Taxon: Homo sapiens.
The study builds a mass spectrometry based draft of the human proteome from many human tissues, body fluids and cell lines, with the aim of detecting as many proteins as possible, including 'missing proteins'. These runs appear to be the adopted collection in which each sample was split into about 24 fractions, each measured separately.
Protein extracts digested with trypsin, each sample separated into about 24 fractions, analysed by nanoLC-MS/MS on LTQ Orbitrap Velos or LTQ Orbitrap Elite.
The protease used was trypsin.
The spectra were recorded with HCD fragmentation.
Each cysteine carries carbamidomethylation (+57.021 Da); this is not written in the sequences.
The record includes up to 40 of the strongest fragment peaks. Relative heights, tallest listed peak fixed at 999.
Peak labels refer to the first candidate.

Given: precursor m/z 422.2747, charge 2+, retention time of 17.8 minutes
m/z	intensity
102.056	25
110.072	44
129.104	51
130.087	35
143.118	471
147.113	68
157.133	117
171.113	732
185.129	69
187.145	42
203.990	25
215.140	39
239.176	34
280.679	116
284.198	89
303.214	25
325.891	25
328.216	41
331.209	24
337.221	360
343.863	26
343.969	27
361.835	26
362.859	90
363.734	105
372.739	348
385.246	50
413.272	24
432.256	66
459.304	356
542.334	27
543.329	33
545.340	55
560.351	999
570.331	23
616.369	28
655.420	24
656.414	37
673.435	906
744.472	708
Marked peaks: [(147.113, "y1"), (303.214, "y2"), (459.304, "y4"), (560.351, "y5"), (280.679, "y5 2+"), (673.435, "y6"), (337.221, "y6 2+"), (744.472, "y7"), (372.739, "y7 2+"), (171.113, "b2"), (284.198, "b3"), (385.246, "b4"), (129.104, "y1-H2O"), (130.087, "y1-NH3"), (543.329, "y5-NH3"), (655.420, "y6-H2O"), (656.414, "y6-NH3"), (328.216, "y6-H2O 2+"), (363.734, "y7-H2O 2+"), (143.118, "a2"), (413.272, "p-H2O 2+"), (157.133, "internal-AL-CO"), (185.129, "internal-AL"), (187.145, "internal-LT-CO"), (215.140, "internal-LT")]
Top hit: VALTGVRK
Probability correct: 99%
Mods: none
Formula: C37H70N12O10
Theoretical neutral mass: 842.5338 Da
Error: +1.3 ppm
Explained intensity: 91%
Bond coverage: 6 of 7
Taxon: Homo sapiens
Precursor neutral mass: 842.535 Da